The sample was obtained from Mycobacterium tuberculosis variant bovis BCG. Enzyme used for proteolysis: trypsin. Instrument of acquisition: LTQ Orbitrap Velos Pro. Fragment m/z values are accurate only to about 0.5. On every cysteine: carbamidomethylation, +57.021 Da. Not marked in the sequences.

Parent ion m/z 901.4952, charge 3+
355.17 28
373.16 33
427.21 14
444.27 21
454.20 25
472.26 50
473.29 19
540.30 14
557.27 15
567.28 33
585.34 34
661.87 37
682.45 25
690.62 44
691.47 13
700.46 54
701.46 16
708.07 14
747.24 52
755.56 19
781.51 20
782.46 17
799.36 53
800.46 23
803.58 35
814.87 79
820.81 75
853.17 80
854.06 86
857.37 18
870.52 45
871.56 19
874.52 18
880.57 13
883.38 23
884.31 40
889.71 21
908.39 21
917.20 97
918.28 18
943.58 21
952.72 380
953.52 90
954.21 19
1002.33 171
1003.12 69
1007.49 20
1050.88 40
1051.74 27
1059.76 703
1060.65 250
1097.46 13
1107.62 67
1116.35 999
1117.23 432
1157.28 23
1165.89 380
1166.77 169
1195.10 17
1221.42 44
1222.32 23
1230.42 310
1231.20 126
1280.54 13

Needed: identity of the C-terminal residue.
Lysine, K.

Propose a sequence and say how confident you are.
1) SGVEVLDVAQVLLGSLDHDKAQLPAK - 99%

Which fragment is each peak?
355.17: b4-H2O, 373.16: b4, 444.27: a5, 454.20: b5-H2O, 472.26: b5, 473.29: b5 iso1, 567.28: b6-H2O, 585.34: b6, 661.87: y12^2+, 690.62: y13^2+, 700.46: b7, 701.46: b7 iso1, 799.36: b8, 800.46: b8 iso1, 803.58: y15^2+, 853.17: y16^2+, 917.20: y17^2+ or b18^2+, 943.58: y18-H2O^2+, 952.72: y18^2+, 1002.33: y19^2+, 1007.49: y9, 1059.76: y20^2+, 1116.35: y21^2+, 1165.89: y22^2+, 1230.42: y23^2+

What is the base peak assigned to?
The peak at m/z 1116.35 is y21^2+: the last 21 residues (LDVAQVLLGSLDHDKAQLPAK), charge 2+.

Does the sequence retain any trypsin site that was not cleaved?
After K20; 1 in total.

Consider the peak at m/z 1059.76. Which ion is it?
The peak at m/z 1059.76 is y20^2+: the last 20 residues (DVAQVLLGSLDHDKAQLPAK), charge 2+.